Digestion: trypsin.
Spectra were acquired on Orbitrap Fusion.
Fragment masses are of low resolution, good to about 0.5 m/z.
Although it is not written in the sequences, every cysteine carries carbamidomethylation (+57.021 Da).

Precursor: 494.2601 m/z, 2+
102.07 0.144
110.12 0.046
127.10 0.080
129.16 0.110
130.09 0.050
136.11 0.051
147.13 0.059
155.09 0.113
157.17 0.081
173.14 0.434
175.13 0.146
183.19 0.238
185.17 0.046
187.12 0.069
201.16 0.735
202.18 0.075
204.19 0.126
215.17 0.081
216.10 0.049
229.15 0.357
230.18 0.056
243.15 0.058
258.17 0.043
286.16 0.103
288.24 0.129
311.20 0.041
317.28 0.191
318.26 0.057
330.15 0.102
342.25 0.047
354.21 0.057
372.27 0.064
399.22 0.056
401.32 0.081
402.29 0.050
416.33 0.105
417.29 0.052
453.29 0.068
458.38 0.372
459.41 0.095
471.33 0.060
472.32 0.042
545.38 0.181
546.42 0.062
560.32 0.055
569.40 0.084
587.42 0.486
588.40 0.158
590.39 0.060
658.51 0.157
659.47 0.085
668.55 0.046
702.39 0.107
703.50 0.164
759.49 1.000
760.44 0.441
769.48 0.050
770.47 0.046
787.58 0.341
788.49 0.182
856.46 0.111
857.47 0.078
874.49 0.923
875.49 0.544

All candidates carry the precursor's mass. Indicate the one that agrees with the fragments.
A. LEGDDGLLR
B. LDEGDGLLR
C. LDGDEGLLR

C, peptide LDGDEGLLR.

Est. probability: 0.99
Annotated peaks:
y(7)	759.49
y(8)	874.49
a(2)	201.16
y(8) M+1	875.49
y(5)	587.42
y(7) M+1	760.44
y(4)	458.38
b(2)	229.15
y(5) M+1	588.40
y(1)	175.13
y(2)	288.24
y(8)-H2O	856.46
y(6)	702.39
b(3)	286.16
y(4) M+1	459.41
y(5)-H2O or b(6)-H2O	569.40
y(3)	401.32
y(1)-H2O	157.17
a(3)	258.17